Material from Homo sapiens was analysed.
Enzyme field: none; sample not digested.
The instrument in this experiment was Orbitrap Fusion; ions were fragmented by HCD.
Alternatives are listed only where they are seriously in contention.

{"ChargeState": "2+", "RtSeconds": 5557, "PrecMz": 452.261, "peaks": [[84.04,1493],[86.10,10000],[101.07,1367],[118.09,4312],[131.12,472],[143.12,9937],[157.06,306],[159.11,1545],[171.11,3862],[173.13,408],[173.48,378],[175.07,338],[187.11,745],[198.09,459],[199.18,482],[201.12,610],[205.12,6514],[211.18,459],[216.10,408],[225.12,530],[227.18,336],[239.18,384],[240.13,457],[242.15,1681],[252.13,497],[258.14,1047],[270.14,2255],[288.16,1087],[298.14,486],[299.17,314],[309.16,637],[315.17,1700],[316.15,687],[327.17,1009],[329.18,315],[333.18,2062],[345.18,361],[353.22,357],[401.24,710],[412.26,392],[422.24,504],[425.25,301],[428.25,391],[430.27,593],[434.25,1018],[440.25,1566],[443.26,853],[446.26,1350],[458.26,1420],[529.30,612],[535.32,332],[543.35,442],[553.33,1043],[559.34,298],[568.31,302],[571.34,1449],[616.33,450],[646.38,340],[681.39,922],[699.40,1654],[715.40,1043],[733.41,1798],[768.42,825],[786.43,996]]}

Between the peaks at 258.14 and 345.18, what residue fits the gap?
The distance between the peaks is 87.04, which fits the residue mass of serine (S), 87.03.

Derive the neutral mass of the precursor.
902.507 Da, from (m/z − 1.00728) × 2.

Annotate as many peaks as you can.
y(1) +V	118.09
y(2) +S	205.12
y(3) +Q	333.18
y(4) +L	446.26
y(5) +L	559.34
y(6) +S	646.38
y(7) +S	733.41
b(2) +GL	171.11
b(3) +S	258.14
b(4) +S	345.18
b(5) +L	458.26
b(6) +L	571.34
b(7) +Q	699.40
b(8) +S	786.43
y(2)-18	187.11
y(3)-18	315.17
y(3)-17	316.15
y(4)-18	428.25
y(7)-18	715.40
b(3)-18	240.13
b(4)-18	327.17
b(5)-18	440.25
b(6)-18	553.33
b(7)-18	681.39
b(8)-18	768.42
a(2)	143.12
a(5)	430.27
a(6)	543.35
precursor-18^2	443.26
internal SS-18	157.06
internal LS-28	173.13
internal SS	175.07
internal QS-18	198.09
internal LL-28	199.18
internal LS	201.12
internal QS	216.10
internal LL	227.18
internal LQ	242.15
internal LSS-18	270.14
internal LSS	288.16
internal LQS	329.18
internal LSSL	401.24
immonium Q-17	84.04
immonium L/I	86.10
immonium Q	101.07

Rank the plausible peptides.
GLSSLLQSV
Conf.: high, 99%

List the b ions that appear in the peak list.
b2, b3, b4, b5, b6, b7 and b8.

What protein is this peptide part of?
Regulation of nuclear pre-mRNA domain-containing protein 2 (RPRD2, Q5VT52), residues 538 to 546.

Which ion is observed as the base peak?
The peak at m/z 86.10 is the ion immonium L/I, which here means the immonium ion of leucine or isoleucine.

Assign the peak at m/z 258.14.
Ion: b(3). m/z: 258.14. Corresponds to the first 3 residues (GLS), charge 1+.